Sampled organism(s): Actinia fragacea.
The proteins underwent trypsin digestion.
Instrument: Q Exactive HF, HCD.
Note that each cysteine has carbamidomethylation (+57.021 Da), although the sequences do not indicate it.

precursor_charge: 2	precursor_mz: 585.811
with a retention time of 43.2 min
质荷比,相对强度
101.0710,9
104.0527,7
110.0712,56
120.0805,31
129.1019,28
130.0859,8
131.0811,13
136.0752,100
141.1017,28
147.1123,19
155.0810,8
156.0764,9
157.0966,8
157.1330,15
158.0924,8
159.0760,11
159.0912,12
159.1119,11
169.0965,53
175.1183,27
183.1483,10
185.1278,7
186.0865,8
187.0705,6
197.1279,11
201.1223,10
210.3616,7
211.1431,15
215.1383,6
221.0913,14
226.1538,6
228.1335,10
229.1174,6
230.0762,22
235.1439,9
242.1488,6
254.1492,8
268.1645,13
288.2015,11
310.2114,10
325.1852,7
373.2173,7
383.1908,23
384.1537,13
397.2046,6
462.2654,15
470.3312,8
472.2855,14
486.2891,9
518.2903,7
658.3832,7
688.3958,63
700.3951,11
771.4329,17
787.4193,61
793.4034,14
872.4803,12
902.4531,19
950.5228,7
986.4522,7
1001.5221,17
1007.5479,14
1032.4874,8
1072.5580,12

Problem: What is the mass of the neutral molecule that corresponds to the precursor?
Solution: Neutral mass = 2 × (m/z − 1.00728) = 1169.607 Da.

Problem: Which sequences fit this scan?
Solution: YGYVGIETIR (firm, 99%)

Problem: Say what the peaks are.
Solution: 136.0752 imm. Y, 158.0924 y1-NH3, 175.1183 y1, 221.0913 b2, 288.2015 y2, 384.1537 b3, 518.2903 y4, 688.3958 y6, 950.5228 y8, 1007.5479 y9

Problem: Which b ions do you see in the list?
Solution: b2 and b3.

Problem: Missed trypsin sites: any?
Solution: Missed cleavages: none.